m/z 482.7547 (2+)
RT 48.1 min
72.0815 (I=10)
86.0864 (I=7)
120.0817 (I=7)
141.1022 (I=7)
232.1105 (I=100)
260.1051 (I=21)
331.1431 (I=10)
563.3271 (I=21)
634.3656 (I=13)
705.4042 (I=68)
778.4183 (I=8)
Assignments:
y_5 563.3271
y_6 634.3656
y_7 705.4042
b_2 260.1051
b_3 331.1431
a_2 232.1105
imm(V) 72.0815
imm(F) 120.0817
Top hit: C[+57.0215]VAAFVAAR, fairly high, 90%
Mods: carbamidomethylation on C1
Monoisotopic mass: 963.4960 Da
Error: -1.2 ppm
Share of listed intensity explained: 92%
Bond coverage: 3 of 8
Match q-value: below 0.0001
Order not fixed by the main ion series: C1-V2, F5-R9

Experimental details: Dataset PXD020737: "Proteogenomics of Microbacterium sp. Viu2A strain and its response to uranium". Species of origin: Microbacterium sp. Recorded for this sample: strain: Viu2A. The digest was prepared with trypsin. The instrument was Q Exactive HF.